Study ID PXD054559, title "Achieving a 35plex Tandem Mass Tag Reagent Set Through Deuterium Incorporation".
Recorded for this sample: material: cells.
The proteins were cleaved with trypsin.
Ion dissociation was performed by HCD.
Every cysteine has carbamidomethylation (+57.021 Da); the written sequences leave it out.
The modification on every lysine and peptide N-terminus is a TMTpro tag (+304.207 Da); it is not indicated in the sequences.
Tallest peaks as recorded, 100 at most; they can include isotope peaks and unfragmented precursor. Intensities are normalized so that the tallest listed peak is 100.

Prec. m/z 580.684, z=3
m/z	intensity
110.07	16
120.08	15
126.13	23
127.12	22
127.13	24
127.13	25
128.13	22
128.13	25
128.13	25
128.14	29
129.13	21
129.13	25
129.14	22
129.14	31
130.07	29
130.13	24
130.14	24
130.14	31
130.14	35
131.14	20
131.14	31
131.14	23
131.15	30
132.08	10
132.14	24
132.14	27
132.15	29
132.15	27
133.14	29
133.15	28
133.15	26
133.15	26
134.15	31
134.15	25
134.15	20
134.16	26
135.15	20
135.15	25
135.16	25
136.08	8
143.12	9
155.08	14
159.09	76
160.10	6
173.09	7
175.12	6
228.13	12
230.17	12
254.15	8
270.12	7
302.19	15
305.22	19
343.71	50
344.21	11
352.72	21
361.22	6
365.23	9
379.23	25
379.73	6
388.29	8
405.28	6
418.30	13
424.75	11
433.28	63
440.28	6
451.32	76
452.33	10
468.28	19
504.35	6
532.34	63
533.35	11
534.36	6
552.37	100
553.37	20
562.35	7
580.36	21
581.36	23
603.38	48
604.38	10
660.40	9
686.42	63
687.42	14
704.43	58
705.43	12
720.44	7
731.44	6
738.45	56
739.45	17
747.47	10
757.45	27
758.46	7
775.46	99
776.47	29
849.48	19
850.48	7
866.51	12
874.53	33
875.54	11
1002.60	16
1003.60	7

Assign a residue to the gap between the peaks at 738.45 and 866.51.
The residue matching the gap of 128.06 is glutamine (Q), residue mass 128.06.

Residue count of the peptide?
10 residues long.

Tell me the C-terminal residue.
K = lysine.

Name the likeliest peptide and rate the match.
QVATAVQWTK
ID confidence: confident, 99%

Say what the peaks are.
126.13 (reporter), 127.12 (reporter), 127.13 (reporter), 127.13 (reporter), 128.13 (reporter), 128.13 (reporter), 128.13 (reporter), 128.14 (reporter), 129.13 (reporter), 129.13 (reporter), 129.14 (reporter), 129.14 (reporter), 130.13 (reporter), 130.14 (reporter), 130.14 (reporter), 130.14 (reporter), 131.14 (reporter), 131.14 (reporter), 131.14 (reporter), 131.15 (reporter), 132.14 (reporter), 132.14 (reporter), 132.15 (reporter), 132.15 (reporter), 133.14 (reporter), 133.15 (reporter), 133.15 (reporter), 133.15 (reporter), 134.15 (reporter), 134.15 (reporter), 134.15 (reporter), 134.16 (reporter), 135.15 (reporter), 135.15 (reporter), 135.16 (reporter), 155.08 (internal-AT-H2O), 159.09 (imm(W)), 160.10 (imm(W) iso1), 173.09 (internal-AT), 228.13 (internal-VQ), 305.22 (intact tag), 361.22 (y3-NH3 2+), 405.28 (a1), 424.75 (y4-H2O 2+), 433.28 (b1), 451.32 (y1), 452.33 (y1 iso1), 504.35 (a2), 532.34 (b2), 533.35 (b2 iso1), 534.36 (y2-H2O), 552.37 (y2), 553.37 (y2 iso1), 603.38 (b3), 604.38 (b3 iso1), 686.42 (b4-H2O), 687.42 (b4-H2O iso1), 704.43 (b4), 705.43 (b4 iso1), 720.44 (y3-H2O), 738.45 (y3), 739.45 (y3 iso1), 747.47 (a5), 757.45 (b5-H2O), 758.46 (b5-H2O iso1), 775.46 (b5), 776.47 (b5 iso1), 849.48 (y4-NH3), 850.48 (y4-NH3 iso1), 866.51 (y4), 874.53 (b6), 875.54 (b6 iso1), 1002.60 (b7), 1003.60 (b7 iso1)